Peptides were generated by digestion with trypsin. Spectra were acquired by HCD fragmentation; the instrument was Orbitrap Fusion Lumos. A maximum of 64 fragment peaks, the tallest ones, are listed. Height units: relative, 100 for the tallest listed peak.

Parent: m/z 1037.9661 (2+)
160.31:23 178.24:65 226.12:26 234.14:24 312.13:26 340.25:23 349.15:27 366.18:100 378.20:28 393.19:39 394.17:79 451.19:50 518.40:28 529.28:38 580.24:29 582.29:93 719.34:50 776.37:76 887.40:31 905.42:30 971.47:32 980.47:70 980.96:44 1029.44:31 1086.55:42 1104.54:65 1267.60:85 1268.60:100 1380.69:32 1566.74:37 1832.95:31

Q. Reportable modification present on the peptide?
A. Yes. Reportable: phosphorylation on S3.

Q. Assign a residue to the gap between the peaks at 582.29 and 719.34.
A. That is a gap of 137.05, so it matches histidine (H) (residue mass 137.06).

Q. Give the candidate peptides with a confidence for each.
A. QNS[Phospho]VGEIYSLQGHGFGSSK, 0.99

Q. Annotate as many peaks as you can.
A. 1268.60 y12 iso1, 582.29 y6, 1267.60 y12, 776.37 y8, 1104.54 y11, 719.34 y7, 1566.74 y15, 1380.69 y13, 1029.44 p-NH3 2+, 887.40 y9-NH3, 378.20 y4, 349.15 internal GFGS, 312.13 b3-H3PO4, 234.14 y2

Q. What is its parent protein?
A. Docking protein 6 (Dok6, Q2MHE5), residues 275 to 293.

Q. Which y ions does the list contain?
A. y2, y4, y6, y7, y8, y11, y12, y13 and y15.